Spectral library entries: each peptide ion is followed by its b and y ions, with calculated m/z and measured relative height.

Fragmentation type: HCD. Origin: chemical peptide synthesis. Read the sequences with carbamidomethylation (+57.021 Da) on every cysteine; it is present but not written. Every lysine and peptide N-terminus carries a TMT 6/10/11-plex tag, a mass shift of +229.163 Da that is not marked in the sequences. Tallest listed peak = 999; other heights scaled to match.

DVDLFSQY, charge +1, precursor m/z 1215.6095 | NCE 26
(345.197 130) "b1"
(444.266 170) "b2"
(559.292 779) "b3"
(657.324 10) "y5"
(672.377 649) "b4"
(819.445 999) "b5"
(906.477 519) "b6"
(1034.536 679) "b7"

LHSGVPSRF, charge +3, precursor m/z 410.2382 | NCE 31
(166.086 20) "y1"
(240.660 250) "b2 2+"
(253.640 150) "y4 2+"
(284.176 160) "b3 2+"
(312.687 300) "b4 2+"
(322.187 20) "y2"
(343.254 300) "b1"
(362.221 20) "b5 2+"
(409.219 160) "y3"
(480.313 190) "b2"
(506.272 999) "y4"
(567.345 50) "b3"
(605.341 60) "y5"
(624.367 250) "b4"
(662.362 140) "y6"
(723.435 40) "b5"
(749.394 120) "y7"

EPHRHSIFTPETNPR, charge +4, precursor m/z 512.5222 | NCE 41
(175.119 140) "y1"
(272.172 170) "y2"
(296.166 20) "b5 3+"
(325.177 100) "b6 3+"
(357.182 190) "y6 2+"
(359.213 260) "b1"
(362.872 20) "b7 3+"
(375.216 90) "b4 2+"
(386.215 80) "y3"
(443.746 90) "b5 2+"
(487.262 999) "y4"
(543.804 410) "b7 2+"
(593.324 30) "b3"
(616.305 310) "y5"
(617.338 240) "b8 2+"
(667.862 40) "b9 2+"
(713.358 519) "y6"
(749.426 20) "b4"
(814.405 40) "y7"
(961.474 10) "y8"

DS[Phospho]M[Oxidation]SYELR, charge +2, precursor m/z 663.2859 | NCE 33
(175.119 709) "y1"
(288.203 999) "y2"
(345.197 400) "b1"
(417.246 80) "y3"
(512.195 80) "b2"
(580.309 140) "y4"
(667.341 90) "y5"
(814.376 40) "y6"
(1038.369 80) "b6"

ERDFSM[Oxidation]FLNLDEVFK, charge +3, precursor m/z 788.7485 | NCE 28
(258.161 20) "b2 2+"
(262.176 20) "y2 2+"
(315.674 370) "b3 2+"
(359.213 20) "b1"
(376.276 360) "y1"
(389.208 20) "b4 2+"
(432.724 20) "b5 2+"
(506.242 60) "b6 2+"
(523.344 999) "y2"
(547.308 10) "y7 2+"
(579.776 180) "b7 2+"
(603.850 10) "y8 2+"
(622.413 340) "y3"
(630.341 50) "b3"
(636.318 420) "b8 2+"
(693.340 609) "b9 2+"
(749.882 529) "b10 2+"
(750.902 110) "y10 2+"
(751.455 500) "y4"
(777.409 60) "b4"
(807.395 689) "b11 2+"
(864.441 20) "b5"
(866.482 470) "y5"
(871.917 410) "b12 2+"
(921.451 320) "b13 2+"
(979.566 110) "y6"
(994.985 50) "b14 2+"
(1011.477 20) "b6"
(1093.609 150) "y7"
(1206.693 20) "y8"
(1271.629 30) "b8"

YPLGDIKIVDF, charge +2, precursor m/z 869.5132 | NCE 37
(281.113 10) "y2"
(393.234 999) "b1"
(490.286 60) "b2"
(603.370 90) "b3"
(623.384 370) "b7 2+"
(660.392 40) "b4"
(673.400 30) "y10 2+"
(679.926 260) "b8 2+"
(729.460 190) "b9 2+"
(775.419 370) "b5"
(786.974 519) "b10 2+"
(850.524 140) "y5"
(888.503 70) "b6"
(963.608 210) "y6"
(1078.635 30) "y7"
(1135.656 110) "y8"
(1248.740 40) "y9"
(1345.793 450) "y10"

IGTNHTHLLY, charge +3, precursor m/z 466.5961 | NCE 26
(182.081 230) "y1"
(295.165 100) "y2"
(343.254 10) "b1"
(376.716 20) "b5 2+"
(400.276 10) "b2"
(427.240 60) "b6 2+"
(495.770 999) "b7 2+"
(501.323 20) "b3"
(552.312 829) "b8 2+"
(608.854 190) "b9 2+"
(615.366 70) "b4"
(646.356 10) "y5"
(752.425 40) "b5"
(783.415 10) "y6"
(853.473 120) "b6"

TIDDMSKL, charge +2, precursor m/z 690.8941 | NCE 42
(331.218 879) "b1"
(444.302 240) "b2"
(489.360 270) "y2"
(559.329 669) "b3"
(576.392 280) "y3"
(625.347 80) "b7 2+"
(674.356 999) "b4"
(707.432 420) "y4"
(805.396 210) "b5"
(822.459 230) "y5"
(892.428 120) "b6"
(937.486 180) "y6"
(1050.570 90) "y7"

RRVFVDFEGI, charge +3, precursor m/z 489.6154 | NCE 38
(132.102 210) "y1"
(189.123 190) "y2"
(271.690 20) "b2 2+"
(394.758 20) "b4 2+"
(444.292 60) "b5 2+"
(501.806 999) "b6 2+"
(575.340 140) "b7 2+"
(639.861 200) "b8 2+"
(668.372 170) "b9 2+"

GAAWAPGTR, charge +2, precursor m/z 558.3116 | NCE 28
(175.119 529) "y1"
(287.192 110) "b1"
(358.229 220) "b2"
(429.266 200) "b3"
(430.241 240) "y4"
(501.278 140) "y5"
(615.345 390) "b4"
(686.382 999) "b5"
(758.394 140) "y7"
(829.432 80) "y8"
(840.457 50) "b7"
(941.504 140) "b8"

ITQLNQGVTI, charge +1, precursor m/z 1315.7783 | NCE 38
(233.150 30) "y2"
(343.254 639) "b1"
(444.302 529) "b2"
(572.361 999) "b3"
(685.445 430) "b4"
(799.488 350) "b5"
(927.546 210) "b6"
(984.568 300) "b7"
(1083.636 70) "b8"

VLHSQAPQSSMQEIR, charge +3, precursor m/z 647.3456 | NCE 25
(175.119 30) "y1"
(288.203 90) "y2"
(290.194 40) "b3 2+"
(333.710 60) "b4 2+"
(397.740 480) "b5 2+"
(417.246 20) "y3"
(433.258 999) "b6 2+"
(442.323 40) "b2"
(481.785 40) "b7 2+"
(489.737 10) "y8 2+"
(538.264 839) "y9 2+"
(545.304 50) "y4"
(545.814 120) "b8 2+"
(573.782 120) "y10 2+"
(579.382 120) "b3"
(589.330 30) "b9 2+"
(632.846 20) "b10 2+"
(637.812 10) "y11 2+"
(666.414 60) "b4"
(676.345 50) "y5"
(681.328 30) "y12 2+"
(762.396 30) "b12 2+"
(763.377 90) "y6"
(794.472 110) "b5"
(826.917 90) "b13 2+"
(850.409 200) "y7"
(865.509 420) "b6"
(883.459 20) "b14 2+"
(978.467 80) "y8"
(1075.520 679) "y9"
(1146.557 150) "y10"
(1274.616 20) "y11"

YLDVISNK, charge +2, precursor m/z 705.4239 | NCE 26
(376.276 160) "y1"
(393.234 410) "b1"
(490.319 140) "y2"
(506.318 250) "b2"
(577.351 480) "y3"
(621.345 999) "b3"
(690.435 380) "y4"
(720.413 360) "b4"
(789.503 789) "y5"
(833.497 320) "b5"
(904.530 350) "y6"
(920.529 100) "b6"
(1017.614 380) "y7"
(1034.572 80) "b7"

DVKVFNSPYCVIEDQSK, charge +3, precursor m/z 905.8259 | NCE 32
(345.197 158) "b1"
(376.276 315) "y1"
(401.265 53) "b3 2+"
(450.800 158) "b4 2+"
(463.308 210) "y2"
(524.334 105) "b5 2+"
(581.355 315) "b6 2+"
(591.366 421) "y3"
(624.871 421) "b7 2+"
(673.398 105) "b8 2+"
(706.393 368) "y4"
(734.371 53) "y10 2+"
(754.929 315) "b9 2+"
(801.523 53) "b3"
(834.945 631) "b10 2+"
(835.436 999) "y5"
(884.479 579) "b11 2+"
(941.021 210) "b12 2+"
(948.520 473) "y6"
(1005.542 158) "b13 2+"
(1047.588 210) "y7"
(1063.056 105) "b14 2+"
(1161.703 105) "b6"
(1207.619 158) "y8"
(1248.735 158) "b7"
(1370.682 53) "y9"
(1467.735 158) "y10"
(1554.767 53) "y11"